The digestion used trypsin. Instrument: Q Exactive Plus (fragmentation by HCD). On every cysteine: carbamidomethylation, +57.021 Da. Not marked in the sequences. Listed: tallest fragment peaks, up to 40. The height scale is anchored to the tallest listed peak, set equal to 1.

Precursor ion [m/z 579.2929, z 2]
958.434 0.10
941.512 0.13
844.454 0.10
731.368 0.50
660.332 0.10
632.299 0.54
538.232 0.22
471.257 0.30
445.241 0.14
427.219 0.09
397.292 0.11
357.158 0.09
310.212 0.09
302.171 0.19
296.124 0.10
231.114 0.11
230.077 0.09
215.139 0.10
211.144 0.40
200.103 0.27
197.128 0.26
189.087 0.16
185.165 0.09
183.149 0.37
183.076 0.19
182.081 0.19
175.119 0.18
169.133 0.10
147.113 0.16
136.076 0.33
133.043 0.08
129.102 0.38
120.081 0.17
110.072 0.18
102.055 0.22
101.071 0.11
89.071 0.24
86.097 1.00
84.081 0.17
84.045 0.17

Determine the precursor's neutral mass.
Take the m/z, subtract 1.00728, multiply what remains by 2, and you get 1156.571 Da.

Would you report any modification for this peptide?
Negative.

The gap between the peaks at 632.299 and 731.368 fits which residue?
Subtraction gives 99.069, which matches the residue mass of valine (V) (99.068).

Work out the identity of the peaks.
175.119 y1
632.299 y6
731.368 y7
844.454 y8
941.512 y9
471.257 y9^2
427.219 b4
296.124 b3-H2O
189.087 a2
310.212 PLV internal
84.045 Imm-E-H2O
86.097 Imm-L/I
102.055 Imm-E

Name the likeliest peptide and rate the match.
DTPLVGAEAER
Chance of being right: 99%

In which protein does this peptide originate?
Chaperone protein DnaK HSP70 (GL50803_0014581, E2RTP2, Giardia intestinalis), residues 53 to 63.

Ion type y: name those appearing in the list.
y1, y6, y7, y8 and y9.

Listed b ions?
b4.

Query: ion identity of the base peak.
Ion Imm-L/I is the peak at m/z 86.097: the immonium ion of leucine or isoleucine.